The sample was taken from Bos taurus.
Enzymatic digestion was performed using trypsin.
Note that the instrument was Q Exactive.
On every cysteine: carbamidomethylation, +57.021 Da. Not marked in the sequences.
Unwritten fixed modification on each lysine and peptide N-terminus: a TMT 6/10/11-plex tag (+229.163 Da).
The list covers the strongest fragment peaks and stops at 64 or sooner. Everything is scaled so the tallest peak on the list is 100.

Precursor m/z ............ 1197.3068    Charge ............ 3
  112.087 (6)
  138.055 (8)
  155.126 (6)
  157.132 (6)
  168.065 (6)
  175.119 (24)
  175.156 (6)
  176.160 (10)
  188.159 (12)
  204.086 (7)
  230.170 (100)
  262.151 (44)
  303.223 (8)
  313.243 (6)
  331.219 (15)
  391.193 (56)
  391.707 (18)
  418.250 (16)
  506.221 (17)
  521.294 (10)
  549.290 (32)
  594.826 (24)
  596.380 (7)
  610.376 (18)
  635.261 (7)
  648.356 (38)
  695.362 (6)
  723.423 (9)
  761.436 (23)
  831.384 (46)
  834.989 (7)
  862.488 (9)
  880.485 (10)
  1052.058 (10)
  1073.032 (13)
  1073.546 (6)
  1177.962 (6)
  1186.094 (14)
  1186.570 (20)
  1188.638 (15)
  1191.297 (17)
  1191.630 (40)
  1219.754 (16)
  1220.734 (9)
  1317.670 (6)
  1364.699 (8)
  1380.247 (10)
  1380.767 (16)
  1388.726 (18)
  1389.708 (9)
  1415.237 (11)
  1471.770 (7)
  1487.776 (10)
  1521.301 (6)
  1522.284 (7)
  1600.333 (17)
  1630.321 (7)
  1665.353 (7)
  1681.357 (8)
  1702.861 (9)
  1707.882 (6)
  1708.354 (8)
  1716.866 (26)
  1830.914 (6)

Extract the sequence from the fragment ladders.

In neutral form, the 3+ precursor at m/z 1197.3068 has a mass of 3588.899 Da.

y series, read from the C-terminus, beginning at water plus a proton (19.018):
y1 175.119: +156.101 = R
y2 262.151: +87.032 = S
y3 391.193: +129.042 = E
y4 506.221: +115.028 = D
y5 635.261: +129.040 = E
y7 831.384: +196.123 = a gap consistent with P + V
y8 1188.638: +357.254 = K(+229.16)
y9 1317.670: +129.032 = E
y10 1388.726: +71.056 = A
y11 1487.776: +99.050 = V
y13 1702.861: +215.085 = a gap consistent with N + T, or Q + S
y14 1830.914: +128.053 = Q
From the end of the y ladder to the whole peptide (MH+): 1758.99 = unidentified residues

b series, read from the N-terminus, starting from a proton (1.007):
b1 331.219: +330.212 = T with the terminal +229.16
b2 418.250: +87.031 = S
b3 549.290: +131.040 = M
b4 648.356: +99.066 = V
b5 761.436: +113.080 = L/I
b6 862.488: +101.052 = T
b7 1219.754: +357.266 = K(+229.16)

Given the precursor mass, the b ion at 1219.754 and the y ion at 1830.914 break bonds that are 540.25 apart: unidentified residues

These steps get as far as TSMVLTK<gap 540.25>Q<gap 215.085>VAEK<gap 196.123>EDESR, leaving the gaps open. Read L as L or I.

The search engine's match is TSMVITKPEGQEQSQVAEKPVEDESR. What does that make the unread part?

- PEGQE: calculated 540.218, observed 540.25
- SQ: calculated 215.091, observed 215.085
- PV: calculated 196.121, observed 196.123
The whole peptide comes to 3588.891 Da, against 3588.899 measured.

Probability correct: 0.99
Peak identities:
Imm-R-NH3: 112.09
y(1): 175.12
intact tag: 230.17
y(2): 262.15
a(1): 303.22
b(1): 331.22
y(3): 391.19
b(2): 418.25
y(4): 506.22
a(3): 521.29
b(3): 549.29
y(8)++: 594.83
b(7)++: 610.38
y(5): 635.26
b(4): 648.36
b(9)++: 723.42
b(5): 761.44
y(7): 831.38
b(6): 862.49
b(12)++: 880.49
b(15)++: 1052.06
y(17)++: 1073.03
y(19)++: 1186.09
y(8): 1188.64
p-H2O+++: 1191.30
p-NH3+++: 1191.63
b(7): 1219.75
y(9): 1317.67
y(20)++: 1364.70
b(19)++: 1380.25
y(10): 1388.73
y(21)++: 1415.24
y(22)++: 1471.77
y(11): 1487.78
y(23)++: 1521.30
b(23)++: 1600.33
y(25)++: 1630.32
y(13): 1702.86
y(14): 1830.91